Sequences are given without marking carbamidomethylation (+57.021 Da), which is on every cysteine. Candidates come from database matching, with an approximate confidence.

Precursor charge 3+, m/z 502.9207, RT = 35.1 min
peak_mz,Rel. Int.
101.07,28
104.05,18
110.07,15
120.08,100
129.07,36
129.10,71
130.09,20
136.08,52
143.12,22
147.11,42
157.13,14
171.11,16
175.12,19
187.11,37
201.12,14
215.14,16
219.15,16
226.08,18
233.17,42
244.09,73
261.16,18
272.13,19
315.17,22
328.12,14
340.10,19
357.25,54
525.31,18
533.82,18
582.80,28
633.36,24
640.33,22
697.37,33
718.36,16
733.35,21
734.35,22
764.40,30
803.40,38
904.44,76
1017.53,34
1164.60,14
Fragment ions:
120.08	immonium F
904.44	y(7)
244.09	b(3)
129.10	y(1)-18
136.08	immonium Y
233.17	FL-28 internal
147.11	y(1)
803.40	y(6)
129.07	b(2)
1017.53	y(8)
101.07	a(2)
582.80	y(9)^2
640.33	y(5)
130.09	y(1)-17
272.13	GDV internal
226.08	b(3)-18
525.31	y(4)
261.16	FL internal
718.36	y(12)^2
215.14	LT internal
1164.60	y(9)
First choice: AGDVFLTYDSYKK
Confidence in the match: 99%
Close rivals: none close
Calculated mass: 1505.7402 Da
Mass error: +0.0 ppm
Matched intensity: 65%
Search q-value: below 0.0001
Observed mass: 1505.740 Da
Order taken from the database: S10-K12

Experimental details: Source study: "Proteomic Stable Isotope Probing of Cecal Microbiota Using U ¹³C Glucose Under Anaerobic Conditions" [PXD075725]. Conditions of this sample: organism: mouse cecal microbiota; treatment: 100% U-13C glucose labelling; medium: deoxygenated M9 medium with 0.3 g/L sodium thioglycolate; setting: anaerobic incubation. Proteins were digested with trypsin. Instrument: Orbitrap Fusion Lumos, HCD.